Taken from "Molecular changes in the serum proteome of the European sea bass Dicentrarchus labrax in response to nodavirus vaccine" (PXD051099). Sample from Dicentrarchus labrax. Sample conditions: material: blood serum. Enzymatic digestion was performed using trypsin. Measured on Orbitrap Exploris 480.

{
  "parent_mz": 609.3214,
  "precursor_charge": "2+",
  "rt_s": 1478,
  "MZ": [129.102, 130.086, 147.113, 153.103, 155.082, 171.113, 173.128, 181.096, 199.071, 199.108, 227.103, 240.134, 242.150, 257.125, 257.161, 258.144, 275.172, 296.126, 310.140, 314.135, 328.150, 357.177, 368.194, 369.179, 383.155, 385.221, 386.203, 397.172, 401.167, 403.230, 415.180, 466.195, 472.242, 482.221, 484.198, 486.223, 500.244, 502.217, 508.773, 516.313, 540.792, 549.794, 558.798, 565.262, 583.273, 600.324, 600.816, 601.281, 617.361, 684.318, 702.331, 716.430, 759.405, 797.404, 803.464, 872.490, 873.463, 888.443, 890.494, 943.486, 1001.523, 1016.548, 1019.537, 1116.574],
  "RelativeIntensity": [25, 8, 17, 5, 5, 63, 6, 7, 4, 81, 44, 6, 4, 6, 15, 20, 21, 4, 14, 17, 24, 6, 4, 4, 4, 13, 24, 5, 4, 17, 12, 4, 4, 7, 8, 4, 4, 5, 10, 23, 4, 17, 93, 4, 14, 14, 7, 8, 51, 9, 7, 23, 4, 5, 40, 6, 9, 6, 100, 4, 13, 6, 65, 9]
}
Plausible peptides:
1. TPESSVTLQQK (0.99)
Modifications: none | Formula: C51H88N14O20 | Precursor error: -1.4 ppm | Share of listed intensity explained: 87% | Bond coverage: 10 of 10 | Protein: Lipocalin (LIPO, E6ZIH5) | Protein's organism: Dicentrarchus labrax | Residues the ladder does not order: none
Ions assigned:
* 890.494 = y8
* 558.798 = y10²⁺
* 199.108 = b2
* 1019.537 = y9
* 171.113 = a2
* 617.361 = y5
* 227.103 = int. PE
* 803.464 = y7
* 129.102 = y1-H2O
* 328.150 = b3
* 386.203 = y3-NH3
* 516.313 = y4
* 716.430 = y6
* 275.172 = y2
* 258.144 = y2-NH3
* 147.113 = y1
* 403.230 = y3
* 549.794 = y10-H2O²⁺
* 314.135 = int. PES
* 257.161 = y2-H2O
* 583.273 = b6-H2O
* 310.140 = b3-H2O
* 385.221 = y3-H2O
* 1001.523 = y9-H2O
* 415.180 = b4
* 684.318 = b7-H2O
* 873.463 = y8-NH3
* 601.281 = b6
* 130.086 = y1-NH3
* 181.096 = b2-H2O
* 702.331 = b7
* 257.125 = int. QQ
* 872.490 = y8-H2O
* 397.172 = b4-H2O
* 502.217 = b5
* 797.404 = b8-H2O
* 242.150 = int. LQ
* 296.126 = int. PES-H2O
* 401.167 = int. PESS